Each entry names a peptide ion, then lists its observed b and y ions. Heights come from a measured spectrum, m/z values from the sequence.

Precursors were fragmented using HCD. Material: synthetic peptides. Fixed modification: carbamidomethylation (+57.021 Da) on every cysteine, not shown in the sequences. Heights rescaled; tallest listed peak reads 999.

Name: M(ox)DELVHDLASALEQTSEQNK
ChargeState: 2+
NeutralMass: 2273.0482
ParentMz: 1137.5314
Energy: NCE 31
mz: [147.11,261.16,263.07,389.21,392.11,505.20,518.26,604.26,605.29,706.34,741.32,834.40,835.39,835.90,856.35,885.44,941.98,963.44,969.43,1006.50,1040.47,1076.52,1127.50,1147.56,1198.54,1234.59,1305.63,1311.62,1418.71,1440.67,1533.74,1568.73,1670.80,1769.87]
relInt: [290,519,480,330,999,819,180,310,639,490,360,360,250,659,490,120,120,529,380,160,539,340,110,300,130,579,490,200,420,180,450,160,569,140]
ann: ["y1","y2","b2","y3","b3","b4","y4","b5","y5","y6","b6","y7","b15++","y15++","b7","y16++","y17++","y8","b8","y18++","b9","y9","b10","y10","b11","y11","y12","b12","y13","b13","y14","b14","y15","y16"]

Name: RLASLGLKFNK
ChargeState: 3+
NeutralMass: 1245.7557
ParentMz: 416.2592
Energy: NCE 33
mz: [147.11,261.16,268.66,270.19,325.21,341.23,353.72,408.22,410.26,428.26,493.81,536.32,541.35,550.83,598.37,649.40,706.42,711.45,819.51,839.55]
relInt: [160,140,20,70,30,200,50,310,290,999,70,190,90,30,490,50,170,220,10,50]
ann: ["y1","y2","y4++","b2","y5++","b3","y6++","y3","y7++","b4","b9++","y4","b5","b10++","b6","y5","y6","b7","y7","b8"]

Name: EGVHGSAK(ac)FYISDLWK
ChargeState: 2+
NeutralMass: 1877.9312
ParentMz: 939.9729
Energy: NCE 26
mz: [147.11,333.19,423.20,446.28,480.22,648.34,797.41,808.39,875.45,924.48,955.46,1071.55,1118.53,1231.61,1241.66,1399.73,1433.67,1456.75,1546.75]
relInt: [80,390,400,290,100,300,999,120,350,260,230,140,230,130,90,130,130,699,340]
ann: ["y1","y2","b4","y3","b5","y5","y13++","b8","y15++","y7","b9","y8","b10","b11","y9","y11","b13","y12","b14"]

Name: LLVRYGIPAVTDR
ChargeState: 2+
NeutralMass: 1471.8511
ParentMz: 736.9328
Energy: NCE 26
mz: [175.12,227.18,290.15,326.24,391.19,482.34,492.31,496.26,574.31,623.85,645.41,658.35,702.43,771.44,815.51,828.46,983.60,991.52,1082.67,1298.75]
relInt: [999,140,20,20,50,160,30,20,50,60,30,290,30,40,230,160,50,190,110,539]
ann: ["y1","b2","y2","b3","y3","b4","b9++","y9++","y10++","y11++","b5","y6","b6","y7","b7","y8","b9","y9","b10","b12"]

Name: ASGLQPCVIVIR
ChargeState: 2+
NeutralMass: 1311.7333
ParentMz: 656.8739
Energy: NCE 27
mz: [175.12,216.10,288.20,329.18,387.27,428.76,457.24,492.79,500.36,759.45,856.51,926.48,984.57]
relInt: [40,90,20,130,30,70,150,20,30,10,999,10,180]
ann: ["y1","b3","y2","b4","y3","y7++","b5","y8++","y4","y6","y7","b9","y8"]

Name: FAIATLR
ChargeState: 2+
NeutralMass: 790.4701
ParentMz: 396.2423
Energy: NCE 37
mz: [175.12,219.11,288.20,389.25,460.29,573.37,644.41]
relInt: [579,360,90,280,999,949,549]
ann: ["y1","b2","y2","y3","y4","y5","y6"]

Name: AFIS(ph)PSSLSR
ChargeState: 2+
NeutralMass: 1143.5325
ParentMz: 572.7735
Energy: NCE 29
mz: [175.12,219.11,323.68,332.20,462.27,463.72,537.26,549.30,646.35,813.35,926.43]
relInt: [40,569,70,30,60,150,90,150,999,370,130]
ann: ["y1","b2","y6++","b3","y4","y8++","y9++","y5","y6","y7","y8"]

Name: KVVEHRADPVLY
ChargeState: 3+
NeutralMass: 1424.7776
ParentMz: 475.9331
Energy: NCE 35
mz: [182.08,228.17,295.17,327.24,375.22,410.74,456.28,468.26,516.78,566.32,593.34,622.86,677.35,749.44,935.51,1032.56,1131.63]
relInt: [999,60,270,40,20,20,20,899,749,899,20,150,20,20,190,30,60]
ann: ["y1","b2","y2","b3","b6++","b7++","b4","b8++","b9++","b10++","b5","b11++","y6","b6","b8","b9","b10"]

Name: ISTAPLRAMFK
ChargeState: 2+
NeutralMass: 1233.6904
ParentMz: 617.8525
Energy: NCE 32
mz: [147.11,201.12,294.18,302.17,373.21,425.22,431.75,467.27,496.26,517.79,561.31,652.36,739.45,765.44,810.48,862.50,933.53,941.52,1034.58,1088.59,1121.61]
relInt: [200,210,160,70,30,20,360,150,20,250,440,40,20,40,30,999,230,140,320,100,350]
ann: ["y1","b2","y2","b3","b4","y3","y7++","y8++","y4","y9++","y10++","y5","b7","y6","b8","y7","y8","b9","y9","b10","y10"]

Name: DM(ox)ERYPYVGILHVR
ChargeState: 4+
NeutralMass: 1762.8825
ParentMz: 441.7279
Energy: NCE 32
mz: [175.12,206.13,262.67,263.07,274.19,274.61,319.21,347.72,351.88,356.14,397.26,411.25,478.79,501.28,524.33,527.31,548.21,637.41,694.44,711.28,793.50,956.57,971.39]
relInt: [410,250,260,80,260,130,80,430,170,60,310,719,120,60,769,120,220,90,999,260,250,100,60]
ann: ["y1","y3++","y4++","b2","y2","b4++","y5++","y6++","y9+++","b5++","y7++","y3","y8++","y12+++","y4","y9++","b4","y5","y6","b5","y7","y8","b7"]